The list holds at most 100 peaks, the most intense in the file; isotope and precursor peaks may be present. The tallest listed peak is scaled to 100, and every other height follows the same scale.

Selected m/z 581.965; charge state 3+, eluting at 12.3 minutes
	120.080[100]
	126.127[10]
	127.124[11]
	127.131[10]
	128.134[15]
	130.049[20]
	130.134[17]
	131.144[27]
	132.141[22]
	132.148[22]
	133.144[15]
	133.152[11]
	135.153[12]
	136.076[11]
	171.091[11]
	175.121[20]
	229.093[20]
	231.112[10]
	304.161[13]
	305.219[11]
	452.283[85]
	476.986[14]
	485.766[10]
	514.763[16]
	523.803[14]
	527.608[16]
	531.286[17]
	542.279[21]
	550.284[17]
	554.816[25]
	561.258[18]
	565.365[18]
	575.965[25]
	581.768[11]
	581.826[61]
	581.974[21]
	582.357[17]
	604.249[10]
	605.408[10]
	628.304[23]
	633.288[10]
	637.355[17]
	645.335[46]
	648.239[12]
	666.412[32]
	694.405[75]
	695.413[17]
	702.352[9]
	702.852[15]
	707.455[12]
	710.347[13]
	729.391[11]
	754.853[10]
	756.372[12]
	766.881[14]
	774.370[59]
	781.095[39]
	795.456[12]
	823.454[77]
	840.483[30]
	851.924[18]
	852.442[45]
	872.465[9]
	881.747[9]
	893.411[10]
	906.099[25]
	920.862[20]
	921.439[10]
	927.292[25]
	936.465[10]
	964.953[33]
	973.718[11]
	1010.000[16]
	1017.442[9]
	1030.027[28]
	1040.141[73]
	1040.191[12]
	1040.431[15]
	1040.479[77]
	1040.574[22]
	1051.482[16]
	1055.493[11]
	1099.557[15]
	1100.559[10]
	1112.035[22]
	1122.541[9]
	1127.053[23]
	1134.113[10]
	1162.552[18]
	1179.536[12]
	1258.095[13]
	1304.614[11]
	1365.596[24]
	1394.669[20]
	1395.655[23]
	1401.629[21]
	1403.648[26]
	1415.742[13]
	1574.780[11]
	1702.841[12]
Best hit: (tmtpro)-FLEEFENNLER [0.99]
Modifications: a TMTpro tag on the N-terminus; Molecular formula: C72[13C]7H119N17[15N]2O25; Calculated monoisotopic mass: 1742.8800 Da; Matched intensity: 39%; From protein: Rap guanine nucleotide exchange factor 2 (RAPGEF2, Q9Y4G8); Measured neutral mass: 1742.873 Da; Stretches of unproven order: N8-L9
Peak annotations: 120.080 = immonium F | 126.127 = tag reporter | 127.124 = tag reporter | 127.131 = tag reporter | 128.134 = tag reporter | 130.134 = tag reporter | 131.144 = tag reporter | 132.141 = tag reporter | 132.148 = tag reporter | 133.144 = tag reporter | 133.152 = tag reporter | 135.153 = tag reporter | 175.121 = y1 | 304.161 = y2 | 452.283 = b1 | 531.286 = y4 | 565.365 = b2 | 575.965 = prec-H2O^3+ | 628.304 = y5-NH3 | 645.335 = y5 | 666.412 = a3 | 694.405 = b3 | 695.413 = b3 isotope | 756.372 = y6-H2O | 774.370 = y6 | 795.456 = a4 | 823.454 = b4 | 921.439 = y7 | 1099.557 = b6 | 1100.559 = b6 isotope | 1179.536 = y9

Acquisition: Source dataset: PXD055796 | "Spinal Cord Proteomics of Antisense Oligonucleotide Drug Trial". Organism(s): Homo sapiens. Conditions of this sample: run type: fraction series; material: spinal cord tissue; extract: high-pH reversed-phase peptide fraction; fraction: 57. Digestion was done with trypsin. The instrument in this experiment was Orbitrap Astral; ions were fragmented by HCD.